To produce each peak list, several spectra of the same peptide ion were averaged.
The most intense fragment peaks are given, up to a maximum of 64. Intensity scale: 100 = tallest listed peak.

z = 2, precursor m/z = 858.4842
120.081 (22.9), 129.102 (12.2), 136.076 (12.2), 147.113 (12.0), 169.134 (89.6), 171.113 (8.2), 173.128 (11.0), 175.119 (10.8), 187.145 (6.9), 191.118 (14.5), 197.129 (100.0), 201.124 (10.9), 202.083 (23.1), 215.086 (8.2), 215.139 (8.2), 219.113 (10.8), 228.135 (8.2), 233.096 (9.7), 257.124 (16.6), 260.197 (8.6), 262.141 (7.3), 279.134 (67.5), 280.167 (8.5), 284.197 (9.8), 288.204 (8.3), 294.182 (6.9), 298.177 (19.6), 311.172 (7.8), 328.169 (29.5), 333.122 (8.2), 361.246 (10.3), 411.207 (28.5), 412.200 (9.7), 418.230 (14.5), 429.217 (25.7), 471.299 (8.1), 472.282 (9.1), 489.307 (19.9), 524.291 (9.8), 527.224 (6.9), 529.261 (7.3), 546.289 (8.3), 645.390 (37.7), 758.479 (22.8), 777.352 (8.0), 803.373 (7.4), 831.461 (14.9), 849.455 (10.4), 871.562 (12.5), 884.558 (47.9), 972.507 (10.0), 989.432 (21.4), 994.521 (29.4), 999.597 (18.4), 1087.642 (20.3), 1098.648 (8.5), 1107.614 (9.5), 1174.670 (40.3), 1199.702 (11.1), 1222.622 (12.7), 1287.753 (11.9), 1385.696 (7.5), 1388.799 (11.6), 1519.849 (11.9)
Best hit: PVMTLSSEIIGVQTLK
How sure: 0.99
Modifications: none
Chemical formula: C76H134N18O24S
Share of listed intensity explained: 55%
Backbone bonds with an ion: 12 of 15
Protein: Alanine racemase, catabolic (dadX, P29012)
Location: 231-246
Order not fixed by the main ion series: P1-V2, S7-E8, G11-V12
Marked peaks:
- y1 +K, 147.113
- y2 +L, 260.197
- y3 +T, 361.246
- y4 +Q, 489.307
- y6 +GV, 645.390
- y7 +I, 758.479
- y8 +I, 871.562
- y10 +SE, 1087.642
- y11 +S, 1174.670
- y12 +L, 1287.753
- y13 +T, 1388.799
- y14 +M, 1519.849
- b2 +PV, 197.129
- b3 +M, 328.169
- b4 +T, 429.217
- y1-H2O, 129.102
- y4-H2O, 471.299
- y4-NH3, 472.282
- b4-H2O, 411.207
- b5-H2O, 524.291
- a2, 169.134
- internal IG, 171.113
- internal LS-CO, 173.128
- internal TL-CO, 187.145
- internal LS, 201.124
- internal MT-H2O, 215.086
- internal TL, 215.139
- internal VQ, 228.135
- internal MT, 233.096
- internal IIG, 284.197

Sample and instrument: The sample material stems from Escherichia coli. Fragmentation type: HCD.